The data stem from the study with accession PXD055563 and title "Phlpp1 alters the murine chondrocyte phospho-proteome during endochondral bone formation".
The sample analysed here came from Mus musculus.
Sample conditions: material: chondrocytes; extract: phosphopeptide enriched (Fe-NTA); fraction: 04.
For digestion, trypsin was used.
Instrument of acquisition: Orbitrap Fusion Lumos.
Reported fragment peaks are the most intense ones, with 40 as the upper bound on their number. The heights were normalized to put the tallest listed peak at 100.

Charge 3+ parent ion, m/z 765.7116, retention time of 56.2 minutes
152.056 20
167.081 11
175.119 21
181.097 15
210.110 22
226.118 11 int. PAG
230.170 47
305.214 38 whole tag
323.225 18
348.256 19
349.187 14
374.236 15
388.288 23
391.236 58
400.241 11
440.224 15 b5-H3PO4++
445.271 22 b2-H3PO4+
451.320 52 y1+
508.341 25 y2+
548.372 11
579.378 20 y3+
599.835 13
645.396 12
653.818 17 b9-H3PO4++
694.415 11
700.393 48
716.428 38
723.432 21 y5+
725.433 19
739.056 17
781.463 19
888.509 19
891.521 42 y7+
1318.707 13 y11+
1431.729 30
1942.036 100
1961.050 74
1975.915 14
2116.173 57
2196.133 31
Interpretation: (tmtpro)-S(ph)APRT(ph)PAMQPAGSAGK(tmtpro), probability 90%
Mods: a TMTpro tag on the N-terminus, phosphorylation on S1, phosphorylation on T5 and a TMTpro tag on K16; Formula: C79[13C]14H159N23[15N]4O33P2S; Theoretical neutral mass: 2294.1141 Da; Precursor error: -0.5 ppm; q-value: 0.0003; Protein match: Cordon-bleu protein-like 1 (Cobll1, Q3UMF0); Protein positions: 12-27; Species: Mus musculus; Precursor neutral mass: 2294.113 Da; Order not fixed by the main ion series: S1-T5, P6-Q9, P10-A11, G12-S13